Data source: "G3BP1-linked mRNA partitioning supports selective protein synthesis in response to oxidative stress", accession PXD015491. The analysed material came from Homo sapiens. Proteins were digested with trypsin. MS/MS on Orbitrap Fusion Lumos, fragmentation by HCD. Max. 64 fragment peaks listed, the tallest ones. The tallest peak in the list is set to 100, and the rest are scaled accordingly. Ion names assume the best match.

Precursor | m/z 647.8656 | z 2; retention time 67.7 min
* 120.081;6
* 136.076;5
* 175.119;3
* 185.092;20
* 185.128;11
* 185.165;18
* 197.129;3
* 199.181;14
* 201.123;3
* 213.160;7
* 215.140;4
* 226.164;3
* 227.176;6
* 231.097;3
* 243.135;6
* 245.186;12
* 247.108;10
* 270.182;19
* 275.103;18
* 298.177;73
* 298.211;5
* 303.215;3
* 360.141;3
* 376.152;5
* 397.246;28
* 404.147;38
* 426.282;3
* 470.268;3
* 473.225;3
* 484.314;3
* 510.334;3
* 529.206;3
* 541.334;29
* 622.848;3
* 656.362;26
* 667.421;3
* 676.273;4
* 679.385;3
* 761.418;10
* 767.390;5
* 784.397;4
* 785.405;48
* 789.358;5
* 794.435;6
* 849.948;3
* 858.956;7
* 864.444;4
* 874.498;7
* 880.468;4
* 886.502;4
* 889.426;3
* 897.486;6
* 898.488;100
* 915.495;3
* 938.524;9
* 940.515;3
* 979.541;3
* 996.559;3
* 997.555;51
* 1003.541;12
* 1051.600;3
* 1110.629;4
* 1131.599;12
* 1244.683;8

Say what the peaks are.
y1 185.128; y2 298.211; y7 785.405; y8 898.488; y9 997.555; b2 201.123; b3 298.177; b4 397.246; b5 510.334; y7-H2O 767.390; y9-H2O 979.541; a3 270.182; int SP 185.092; int VL-CO 185.165; int PV 197.129; int VL 213.160; int EL-CO 215.140; int EL 243.135

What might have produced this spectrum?
LSPVLDGVSELR(+10.01)
How sure: very high

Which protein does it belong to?
T-box brain protein 1 (TBR1, Q16650), residues 83 to 94.

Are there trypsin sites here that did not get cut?
No, none.